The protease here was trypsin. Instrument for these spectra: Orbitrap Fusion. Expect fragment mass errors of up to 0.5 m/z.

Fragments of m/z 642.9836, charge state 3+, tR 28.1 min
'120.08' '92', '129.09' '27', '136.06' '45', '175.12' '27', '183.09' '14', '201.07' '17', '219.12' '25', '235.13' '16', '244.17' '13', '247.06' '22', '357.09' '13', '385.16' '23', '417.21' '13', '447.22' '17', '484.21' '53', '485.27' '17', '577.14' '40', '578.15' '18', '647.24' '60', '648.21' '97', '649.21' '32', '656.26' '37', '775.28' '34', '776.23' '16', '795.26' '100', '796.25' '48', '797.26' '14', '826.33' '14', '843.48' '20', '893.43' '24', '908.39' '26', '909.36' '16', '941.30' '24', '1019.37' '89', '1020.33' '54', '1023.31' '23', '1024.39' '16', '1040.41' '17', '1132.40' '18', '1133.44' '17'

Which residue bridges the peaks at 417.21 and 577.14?
Gap of 159.93 observed, consistent with residue mass 160.03 for cysteine (C) with carbamidomethylation.

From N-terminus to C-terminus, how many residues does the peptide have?
15 residues in total.

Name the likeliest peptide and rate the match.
{"RLDVYQEDIFAC[Carbamidomethyl]LER": "99%"}

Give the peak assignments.
immonium F at 120.08; a1 at 129.09; immonium Y at 136.06; y1 at 175.12; a3 at 357.09; b3 at 385.16; y3 at 417.21; b4 at 484.21; b4 iso1 at 485.27; y4 at 577.14; y4 iso1 at 578.15; b5 at 647.24; y5 at 648.21; y5 iso1 at 649.21; b6 at 775.28; b6 iso1 at 776.23; y6 at 795.26; y6 iso1 at 796.25; y7 at 908.39; y7 iso1 at 909.36; b8 at 1019.37; b8 iso1 at 1020.33; y8 at 1023.31; y8 iso1 at 1024.39; b9 at 1132.40

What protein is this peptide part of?
FI03643p (polybromo-RA, B7FNJ0, Drosophila melanogaster), residues 847 to 861; it is shared, with other genes numbering 1.

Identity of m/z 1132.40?
That peak, m/z 1132.40, is b9: the first 9 residues (RLDVYQEDI), charge 1+.